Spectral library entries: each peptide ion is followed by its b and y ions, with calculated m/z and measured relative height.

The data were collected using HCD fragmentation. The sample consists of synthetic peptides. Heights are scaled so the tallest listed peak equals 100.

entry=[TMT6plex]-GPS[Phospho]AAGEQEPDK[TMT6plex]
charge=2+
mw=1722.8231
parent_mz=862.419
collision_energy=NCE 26
"mass/charge","rel. int.","ion"
"376.276","100","y(1)+"
"588.355","79","y(3)+"
"1173.595","27","y(9)+"
"287.192","25","b(1)+"
"1031.521","24","y(7)+"
"693.317","14","b(5)+"
"1102.558","14","y(8)+"
"1136.482","14","b(9)+"
"1348.562","13","b(11)+"
"845.457","12","y(5)+"
"717.398","11","y(4)+"
"879.381","9","b(7)+"
"551.243","8","b(3)+"
"974.499","5","y(6)+"
"1007.440","5","b(8)+"
"384.244","4","b(2)+"
"622.280","4","b(4)+"
"750.339","4","b(6)+"

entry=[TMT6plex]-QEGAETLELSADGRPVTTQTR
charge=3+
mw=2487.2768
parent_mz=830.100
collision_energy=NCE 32
"mass/charge","rel. int.","ion"
"508.286","100","y(9)++"
"802.442","29","y(7)+"
"1087.547","19","b(8)+"
"1473.727","19","b(12)+"
"1001.514","18","y(19)++"
"843.928","17","b(14)++"
"701.376","16","y(13)++"
"1066.035","14","y(20)++"
"175.119","13","y(1)+"
"358.229","10","b(1)+"
"487.271","10","b(2)+"
"744.373","10","b(5)+"
"845.420","10","b(6)+"
"1157.590","9","b(20)++"
"872.963","6","y(16)++"
"958.504","6","b(7)+"
"1015.564","6","y(9)+"
"1130.591","6","y(10)+"
"615.330","5","b(4)+"
"1200.631","5","b(9)+"
"401.725","4","y(7)++"
"606.321","4","y(5)+"
"644.834","4","y(12)++"
"822.439","4","y(15)++"
"941.989","4","b(16)++"
"992.513","4","b(17)++"
"1107.066","4","b(19)++"
"565.799","3","y(10)++"
"765.897","3","y(14)++"
"937.484","3","y(17)++"
"973.003","3","y(18)++"
"1043.037","3","b(18)++"
"1201.628","3","y(11)+"
"1287.663","3","b(10)+"
"276.167","1","y(2)+"
"601.318","1","y(11)++"
"1288.660","1","y(12)+"

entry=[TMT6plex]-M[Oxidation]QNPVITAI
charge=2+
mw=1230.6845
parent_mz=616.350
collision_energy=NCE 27
"mass/charge","rel. int.","ion"
"815.428","100","b(5)+"
"619.307","96","b(3)+"
"928.512","77","b(6)+"
"304.187","32","y(3)+"
"203.139","26","y(2)+"
"1029.560","15","b(7)+"
"132.102","11","y(1)+"
"417.271","6","y(4)+"

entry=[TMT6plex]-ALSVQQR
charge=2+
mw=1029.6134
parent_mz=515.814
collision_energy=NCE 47
"mass/charge","rel. int.","ion"
"175.119","100","y(1)+"
"501.323","81","b(3)+"
"301.207","35","b(1)+"
"414.291","34","b(2)+"
"600.392","24","b(4)+"
"303.178","8","y(2)+"
"728.450","8","b(5)+"
"431.236","7","y(3)+"
"730.421","7","y(6)+"
"617.337","5","y(5)+"
"530.305","4","y(4)+"

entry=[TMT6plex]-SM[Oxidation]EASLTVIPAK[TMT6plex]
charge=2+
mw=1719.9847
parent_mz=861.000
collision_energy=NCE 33
"mass/charge","rel. int.","ion"
"544.366","100","y(3)+"
"376.276","20","y(1)+"
"657.450","20","y(4)+"
"1177.634","11","b(9)+"
"857.566","9","y(6)+"
"756.518","7","y(5)+"
"1064.550","7","b(8)+"
"317.202","6","b(1)+"
"864.433","6","b(6)+"
"965.481","6","b(7)+"
"593.280","5","b(3)+"
"751.349","5","b(5)+"
"664.317","4","b(4)+"
"970.650","3","y(7)+"
"1057.682","3","y(8)+"
"447.313","2","y(2)+"
"464.238","2","b(2)+"
"1128.719","2","y(9)+"